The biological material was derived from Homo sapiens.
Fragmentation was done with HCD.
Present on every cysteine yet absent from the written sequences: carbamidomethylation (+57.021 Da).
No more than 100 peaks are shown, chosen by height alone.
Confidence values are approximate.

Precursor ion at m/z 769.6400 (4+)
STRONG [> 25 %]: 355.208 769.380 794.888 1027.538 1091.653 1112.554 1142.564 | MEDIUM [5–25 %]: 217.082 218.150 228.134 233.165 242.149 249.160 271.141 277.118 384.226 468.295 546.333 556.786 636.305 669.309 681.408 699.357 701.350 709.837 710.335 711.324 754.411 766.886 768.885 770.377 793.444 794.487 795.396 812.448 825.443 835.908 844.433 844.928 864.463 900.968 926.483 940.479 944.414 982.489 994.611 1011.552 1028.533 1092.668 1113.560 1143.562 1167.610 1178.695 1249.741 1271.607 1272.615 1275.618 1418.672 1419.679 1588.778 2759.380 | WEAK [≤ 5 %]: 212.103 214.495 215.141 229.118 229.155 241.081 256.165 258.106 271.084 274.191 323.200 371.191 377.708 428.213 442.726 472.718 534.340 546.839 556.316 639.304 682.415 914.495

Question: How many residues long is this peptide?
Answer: 29 residues.

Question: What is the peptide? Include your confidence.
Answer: AAIGALQEASEAYLVGLFEDTNLCAIHAK
Match probability: 99%
Runners-up: nothing close

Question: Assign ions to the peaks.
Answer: y2 218.150 | y3 355.208 | y4 468.295 | y6 699.357 | y7 812.448 | y8 926.483 | y9 1027.538 | y10 1142.564 | y11 1271.607 | y11++ 636.305 | y12 1418.672 | y12++ 709.837 | y14 1588.778 | y14++ 794.888 | y15++ 844.433 | y16++ 900.968 | y17++ 982.489 | b3 256.165 | b5 384.226 | b8 754.411 | b9 825.443 | b12 1112.554 | b13 1275.618 | y15-NH3++ 835.908 | internal-SE 217.082 | internal-NL 228.134 | internal-LQ 242.149 | internal-QE 258.106 | internal-FE 277.118 | internal-LQE 371.191 | y12++ iso1 710.335 | y14++ iso1 795.396 | y15++ iso1 844.928 | y9 iso1 1028.533 | b12 iso1 1113.560 | y10 iso1 1143.562 | y11 iso1 1272.615 | y12 iso1 1419.679

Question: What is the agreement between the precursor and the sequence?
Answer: That is an error of -2.4 ppm, since the calculated m/z is 769.6418.

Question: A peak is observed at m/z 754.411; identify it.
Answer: For m/z 754.411, the assignment is b8: the first 8 residues (AAIGALQE), charge 1+.